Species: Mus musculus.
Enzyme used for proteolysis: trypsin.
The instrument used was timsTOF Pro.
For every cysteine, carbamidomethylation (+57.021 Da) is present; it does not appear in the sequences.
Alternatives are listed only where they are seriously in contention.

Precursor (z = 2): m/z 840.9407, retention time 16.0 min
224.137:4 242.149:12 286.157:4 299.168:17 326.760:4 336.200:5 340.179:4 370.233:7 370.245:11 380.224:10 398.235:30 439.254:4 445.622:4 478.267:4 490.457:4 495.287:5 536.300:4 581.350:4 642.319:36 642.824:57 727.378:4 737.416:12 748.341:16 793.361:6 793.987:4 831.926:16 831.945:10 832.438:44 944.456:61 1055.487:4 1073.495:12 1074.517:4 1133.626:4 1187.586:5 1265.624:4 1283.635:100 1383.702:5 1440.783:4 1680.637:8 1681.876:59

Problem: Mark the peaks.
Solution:
- b2-H2O, 224.14
- b2, 242.15
- b3, 299.17
- b4-H2O, 380.22
- b4, 398.24
- internal-VPLE, 439.25
- b5-NH3, 478.27
- b5, 495.29
- y11++, 642.32
- b7, 737.42
- y6, 748.34
- prec-H2O++, 831.93
- y8, 944.46
- y9-H2O, 1055.49
- y9, 1073.50
- y11-H2O, 1265.62
- y11, 1283.64

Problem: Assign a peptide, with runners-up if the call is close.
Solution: QLGVPLEPVNFPSHF
Certainty: almost certain

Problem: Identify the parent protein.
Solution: F-box only protein 21 (Fbxo21, Q8VDH1), residues 314 to 328.

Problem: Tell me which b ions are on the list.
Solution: b2, b3, b4, b5 and b7.

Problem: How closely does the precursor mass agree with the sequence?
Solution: Theoretical m/z 840.9408; mass error -0.2 ppm.

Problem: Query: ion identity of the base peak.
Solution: The ion at m/z 1283.635 is y11, corresponding to the last 11 residues (PLEPVNFPSHF), charge 1+.